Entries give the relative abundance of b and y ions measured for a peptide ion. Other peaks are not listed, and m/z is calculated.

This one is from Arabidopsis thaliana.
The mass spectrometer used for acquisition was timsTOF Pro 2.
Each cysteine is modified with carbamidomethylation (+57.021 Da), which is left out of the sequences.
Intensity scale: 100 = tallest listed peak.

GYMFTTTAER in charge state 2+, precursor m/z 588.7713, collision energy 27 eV
304.162 75 y2
352.133 29 b3
375.199 60 y3
476.246 37 y4
499.201 79 b4
577.294 73 y5
600.249 46 b5
678.342 65 y6
825.410 80 y7
956.451 100 y8

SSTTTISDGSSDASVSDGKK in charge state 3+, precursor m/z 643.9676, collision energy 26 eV
332.229 52 y3
447.256 22 y4
478.214 32 b5
534.288 60 y5
591.298 19 b6
626.786 37 y13^2+
633.357 15 y6
670.302 100 y14^2+
720.389 33 y7
726.844 46 y15^2+
777.368 32 y16^2+
791.426 25 y8
827.892 45 y17^2+
878.416 29 y18^2+
906.453 46 y9
993.485 20 y10
1080.517 29 y11
1252.565 8 y13
1339.597 8 y14

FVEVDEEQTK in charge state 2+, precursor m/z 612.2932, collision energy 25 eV
247.144 25 b2
376.187 16 b3
376.219 47 y3
475.255 30 b4
505.262 15 y4
590.282 5 b5
634.304 15 y5
719.325 37 b6
749.331 33 y6
848.367 22 b7
848.400 50 y7
976.426 17 b8
977.442 100 y8
1076.511 9 y9
1077.474 6 b9

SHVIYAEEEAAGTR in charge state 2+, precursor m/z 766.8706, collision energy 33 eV
324.167 100 b3
437.251 35 b4
671.351 99 b6
800.394 70 b7
862.390 41 y8
933.427 91 y9
1096.491 94 y10
1209.575 77 y11
1308.643 47 y12

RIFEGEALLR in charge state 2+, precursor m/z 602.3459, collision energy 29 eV
787.431 100 y7
803.405 94 b7
916.489 53 b8
1029.573 58 b9
1047.583 85 y9

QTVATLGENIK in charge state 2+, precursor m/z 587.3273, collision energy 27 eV
503.282 56 y4
560.304 89 y5
671.372 92 b7
673.388 68 y6
774.436 75 y7
845.473 100 y8
944.541 43 y9
1045.589 34 y10

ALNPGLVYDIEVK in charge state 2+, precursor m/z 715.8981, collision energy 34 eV
488.308 73 y4
566.330 65 b6
766.398 100 y6
865.467 63 y7
978.551 20 y8
1035.572 63 y9
1056.572 46 b10
1132.625 75 y10
1246.668 39 y11

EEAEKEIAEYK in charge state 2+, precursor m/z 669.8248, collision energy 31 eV
310.176 97 y2
439.219 47 y3
459.172 56 b4
510.256 10 y4
623.340 24 y5
716.310 61 b6
829.394 61 b7
880.477 31 y7
900.431 39 b8
1029.474 100 b9
1080.557 69 y9
1192.537 53 b10

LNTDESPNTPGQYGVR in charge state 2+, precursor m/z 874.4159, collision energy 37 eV
331.209 85 y3
444.209 56 b4
573.251 67 b5
660.284 54 b6
679.352 20 y6
757.336 41 b7
776.405 84 y7
871.379 13 b8
877.453 59 y8
972.427 21 b9
991.496 44 y9
1088.548 49 y10
1175.580 100 y11
1254.560 46 b12
1304.623 51 y12

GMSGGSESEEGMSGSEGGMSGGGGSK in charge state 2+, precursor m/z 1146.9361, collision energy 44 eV
462.231 74 y6
477.176 83 b6
549.263 90 y7
680.303 69 y8
693.251 65 b8
923.389 100 y11
951.336 81 b10
1226.430 60 b13
1342.536 57 y16

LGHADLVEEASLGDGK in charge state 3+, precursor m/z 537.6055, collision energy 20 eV
376.183 100 y4
494.236 63 b5
518.259 38 b10^2+
576.299 66 y6
607.320 62 b6
647.336 38 y7
706.388 38 b7
776.378 64 y8
835.431 87 b8
905.421 39 y9
964.473 33 b9